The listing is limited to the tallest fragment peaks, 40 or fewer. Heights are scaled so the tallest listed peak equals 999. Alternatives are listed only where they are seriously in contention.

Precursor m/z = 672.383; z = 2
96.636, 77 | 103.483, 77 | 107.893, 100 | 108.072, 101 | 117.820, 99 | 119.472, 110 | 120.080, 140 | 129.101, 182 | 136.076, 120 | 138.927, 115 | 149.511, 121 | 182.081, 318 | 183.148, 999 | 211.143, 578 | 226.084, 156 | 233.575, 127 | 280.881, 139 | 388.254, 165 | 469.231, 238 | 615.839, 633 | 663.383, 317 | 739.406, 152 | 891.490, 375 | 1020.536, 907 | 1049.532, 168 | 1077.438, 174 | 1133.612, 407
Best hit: IPIEEVFQQLK - 99%
Modifications: none
Intensity explained: 70%
Bond coverage: 6 of 10
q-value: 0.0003
Stretches of unproven order: E5-V6, F7-Q8, Q9-K11
Labelled peaks: 388.254 is y3 +QLK; 663.383 is y5 +FQ; 891.490 is y7 +EV; 1020.536 is y8 +E; 1133.612 is y9 +I; 615.839 is y10^2+ +P; 211.143 is b2 +IP; 129.101 is y1-18; 183.148 is a2; 469.231 is internal-PIEE; 120.080 is imm. F

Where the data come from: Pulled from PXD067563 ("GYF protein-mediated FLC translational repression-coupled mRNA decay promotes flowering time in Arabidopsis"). The sample was obtained from Arabidopsis thaliana. Conditions of this sample: material: seedlings; time: 1 week old; genotype: wild type; treatment: GFP-Trap pull-down; extract: GFP-Trap immunoprecipitate, on-bead digest. The peptides come from proteins digested with trypsin. Spectra were recorded on Orbitrap Eclipse using HCD fragmentation.